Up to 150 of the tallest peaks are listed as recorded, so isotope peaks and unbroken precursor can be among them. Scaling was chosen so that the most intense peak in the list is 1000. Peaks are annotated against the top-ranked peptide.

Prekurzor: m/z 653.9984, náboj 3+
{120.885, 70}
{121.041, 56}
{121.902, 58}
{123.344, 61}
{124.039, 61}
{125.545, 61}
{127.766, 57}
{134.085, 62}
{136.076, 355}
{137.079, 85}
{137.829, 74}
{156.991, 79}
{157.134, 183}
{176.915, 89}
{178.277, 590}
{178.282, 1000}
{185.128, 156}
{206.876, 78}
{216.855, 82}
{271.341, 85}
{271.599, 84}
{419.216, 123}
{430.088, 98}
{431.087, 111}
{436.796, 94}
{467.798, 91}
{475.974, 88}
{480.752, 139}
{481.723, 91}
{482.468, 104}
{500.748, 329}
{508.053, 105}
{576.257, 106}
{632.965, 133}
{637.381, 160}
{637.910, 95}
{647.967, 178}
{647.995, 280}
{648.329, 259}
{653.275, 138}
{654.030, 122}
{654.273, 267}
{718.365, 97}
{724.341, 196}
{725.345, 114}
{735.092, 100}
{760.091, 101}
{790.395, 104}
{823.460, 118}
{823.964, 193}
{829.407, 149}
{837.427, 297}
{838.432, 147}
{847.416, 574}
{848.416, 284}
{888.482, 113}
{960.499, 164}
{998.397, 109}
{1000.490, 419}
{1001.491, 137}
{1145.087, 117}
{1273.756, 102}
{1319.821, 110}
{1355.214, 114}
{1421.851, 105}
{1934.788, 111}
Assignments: 790.40 = y7, 847.42 = y8, 960.50 = y9, 480.75 = y9(2+), 724.34 = b6, 837.43 = b7, 419.22 = b7(2+), 1000.49 = b8, 500.75 = b8(2+), 829.41 = y8-H2O, 648.00 = p-H2O(3+), 136.08 = immonium Y, 137.08 = immonium Y+i, 648.33 = p-H2O(3+)+i, 725.35 = b6+i, 838.43 = b7+i, 848.42 = y8+i, 1001.49 = b8+i
Ranking:
1) HPNVEFLYIGTENGLEK, probability 90%
Mods: none | Elemental formula: C89H134N22O28 | Theoretical neutral mass: 1958.9738 Da | Mass error: -0.2 ppm | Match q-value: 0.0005 | Species: Bacillus subtilis | Measured neutral mass: 1958.973 Da | Order not shown by the fragments: H1-F6, T11-K17

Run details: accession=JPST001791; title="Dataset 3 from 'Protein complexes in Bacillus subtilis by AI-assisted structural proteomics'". Sample from Bacillus subtilis subsp. subtilis str. 168. The sample: strain: 168; material: cells, soluble proteome; treatment: in-cell crosslinking with DSSO; extract: crosslinked peptides enriched by cation exchange and size exclusion chromatography. Peptides were generated by digestion with trypsin. The instrument used was Orbitrap Fusion Lumos.